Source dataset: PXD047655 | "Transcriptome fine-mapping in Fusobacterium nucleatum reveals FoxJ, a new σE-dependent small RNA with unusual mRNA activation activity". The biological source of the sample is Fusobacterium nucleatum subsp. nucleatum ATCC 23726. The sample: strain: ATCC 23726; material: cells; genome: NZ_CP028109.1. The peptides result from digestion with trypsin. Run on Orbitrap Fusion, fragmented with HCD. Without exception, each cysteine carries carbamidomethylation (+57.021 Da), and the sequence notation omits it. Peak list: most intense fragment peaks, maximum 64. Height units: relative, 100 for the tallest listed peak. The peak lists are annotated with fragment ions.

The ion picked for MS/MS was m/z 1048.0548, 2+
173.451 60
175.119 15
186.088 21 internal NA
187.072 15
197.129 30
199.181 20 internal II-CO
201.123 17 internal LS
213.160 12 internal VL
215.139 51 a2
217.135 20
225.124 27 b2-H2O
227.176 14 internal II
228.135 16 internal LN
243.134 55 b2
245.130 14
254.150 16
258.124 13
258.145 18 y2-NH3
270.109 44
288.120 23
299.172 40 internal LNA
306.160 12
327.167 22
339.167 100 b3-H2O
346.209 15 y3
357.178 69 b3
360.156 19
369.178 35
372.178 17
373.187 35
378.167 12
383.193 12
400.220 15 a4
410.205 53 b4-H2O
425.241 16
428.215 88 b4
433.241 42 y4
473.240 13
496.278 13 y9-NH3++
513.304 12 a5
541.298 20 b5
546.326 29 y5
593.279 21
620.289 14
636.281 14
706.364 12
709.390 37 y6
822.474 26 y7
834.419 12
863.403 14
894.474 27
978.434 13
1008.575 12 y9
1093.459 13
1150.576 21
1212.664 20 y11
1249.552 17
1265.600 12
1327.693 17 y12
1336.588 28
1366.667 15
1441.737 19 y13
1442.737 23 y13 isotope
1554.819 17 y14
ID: ELNAIINN(deam)GFSVLYLSAQK (prob. 98%)
Modified residues: deamidation on N8
Elemental formula: C95H151N23O30
Precursor error: -2.2 ppm
Matched intensity: 58%
Bonds covered: 13 of 18
Protein match: DNA polymerase III PolC-type (polC, D5RFY0)
Protein's organism: Fusobacterium nucleatum